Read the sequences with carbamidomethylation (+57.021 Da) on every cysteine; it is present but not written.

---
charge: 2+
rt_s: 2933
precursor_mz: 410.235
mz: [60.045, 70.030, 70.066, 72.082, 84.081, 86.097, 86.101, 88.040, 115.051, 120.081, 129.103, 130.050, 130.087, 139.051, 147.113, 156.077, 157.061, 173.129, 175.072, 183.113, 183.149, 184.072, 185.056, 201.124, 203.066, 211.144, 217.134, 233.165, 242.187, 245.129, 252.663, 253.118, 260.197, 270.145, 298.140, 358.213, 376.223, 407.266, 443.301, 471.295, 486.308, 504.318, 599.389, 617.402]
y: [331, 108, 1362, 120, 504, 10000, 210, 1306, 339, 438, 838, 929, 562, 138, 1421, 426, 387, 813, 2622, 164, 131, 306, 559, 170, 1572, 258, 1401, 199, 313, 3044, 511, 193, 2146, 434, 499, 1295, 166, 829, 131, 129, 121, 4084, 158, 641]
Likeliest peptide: DSLPFLK (0.99)
Modifications: none; Monoisotopic mass: 818.4538 Da; Backbone bonds with an ion: 5 of 6
Peak identities: y1 +K (147.113), y2 +L (260.197), y3 +F (407.266), y4 +P (504.318), y4(2+) (252.663), y5 +L (617.402), b2 +DS (203.066), y1-18 (129.103), y1-17 (130.087), y2-18 (242.187), y4-18 (486.308), b2-18 (185.056), b3-18 (298.140), a1 (88.040), a2 (175.072), int SL-28 (173.129), int SL-18 (183.113), int LP-28 (183.149), int SL (201.124), int LP (211.144), int PF-28 (217.134), int PF (245.129), int LPF (358.213), int LPFL (471.295), S immonium (60.045), P immonium (70.066), K-17 immonium (84.081), L/I immonium (86.097), F immonium (120.081)

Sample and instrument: Peptides were produced with trypsin as the protease. Fragmentation: HCD.